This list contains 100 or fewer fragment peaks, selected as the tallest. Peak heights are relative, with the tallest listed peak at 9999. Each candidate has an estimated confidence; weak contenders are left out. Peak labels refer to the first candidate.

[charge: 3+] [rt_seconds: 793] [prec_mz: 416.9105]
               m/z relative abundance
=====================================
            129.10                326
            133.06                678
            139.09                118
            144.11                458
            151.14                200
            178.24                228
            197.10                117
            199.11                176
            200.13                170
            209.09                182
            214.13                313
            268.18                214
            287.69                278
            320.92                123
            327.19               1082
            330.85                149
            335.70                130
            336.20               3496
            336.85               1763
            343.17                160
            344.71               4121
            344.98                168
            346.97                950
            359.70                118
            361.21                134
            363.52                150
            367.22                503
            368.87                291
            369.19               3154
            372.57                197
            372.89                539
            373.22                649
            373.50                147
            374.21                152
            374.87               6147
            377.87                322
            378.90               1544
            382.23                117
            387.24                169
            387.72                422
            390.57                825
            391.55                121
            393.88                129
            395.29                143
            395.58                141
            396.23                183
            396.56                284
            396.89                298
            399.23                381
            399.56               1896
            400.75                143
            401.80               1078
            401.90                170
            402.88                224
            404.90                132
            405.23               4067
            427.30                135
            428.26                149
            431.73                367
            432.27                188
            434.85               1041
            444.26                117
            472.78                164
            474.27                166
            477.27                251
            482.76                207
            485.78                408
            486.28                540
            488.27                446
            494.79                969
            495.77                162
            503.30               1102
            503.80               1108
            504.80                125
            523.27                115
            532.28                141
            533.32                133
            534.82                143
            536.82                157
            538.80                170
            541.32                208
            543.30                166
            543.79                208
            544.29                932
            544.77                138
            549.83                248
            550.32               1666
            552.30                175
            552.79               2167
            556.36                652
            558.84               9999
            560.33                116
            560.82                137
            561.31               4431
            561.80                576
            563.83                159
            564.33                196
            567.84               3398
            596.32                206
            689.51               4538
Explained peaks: y1 = 133.06 | y6²⁺ = 344.71 | y8²⁺ = 482.76 | y9²⁺ = 560.82 | y9³⁺ = 374.21 | b3 = 432.27 | b4 = 561.31 | b6²⁺ = 387.72 | b7²⁺ = 444.26 | b8²⁺ = 494.79 | b9²⁺ = 558.84 | y6-H2O²⁺ = 335.70 | y6-NH3²⁺ = 336.20 | y9-NH3²⁺ = 552.30 | b2-NH3 = 268.18 | b4-NH3 = 544.29 | b8-H2O²⁺ = 485.78 | b8-NH3²⁺ = 486.28 | b9-H2O²⁺ = 549.83 | b9-NH3²⁺ = 550.32 | a4 = 533.32 | EGR internal = 343.17 | GRLT internal = 428.26
Potential peptides:
1) KRFEGRLTKN: near certain
PTMs: none | Formula: C54H93N19O15 | Calculated mass: 1247.7099 Da | Precursor mass error: -0.1 ppm | Explained intensity: 37% | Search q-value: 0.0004 | Source protein: FACT complex subunit SSRP1 (SSRP1, Q08945) | Residues: 296-305 | Taxon: Homo sapiens | Order taken from the database: G5-R6

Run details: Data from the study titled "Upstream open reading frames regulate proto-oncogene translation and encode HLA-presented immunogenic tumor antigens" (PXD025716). Source species: Homo sapiens. The sample: material: CD34-enriched hematopoietic progenitor cells from mobilized blood; clinical group: benign (no hematological malignancy); extract: HLA class I peptides (W6/32 immunoaffinity); method: nano-LC-MS/MS, Orbitrap Fusion Lumos, CID, positive. Undigested sample; no protease applied. The technique used to fragment the peptides was CID.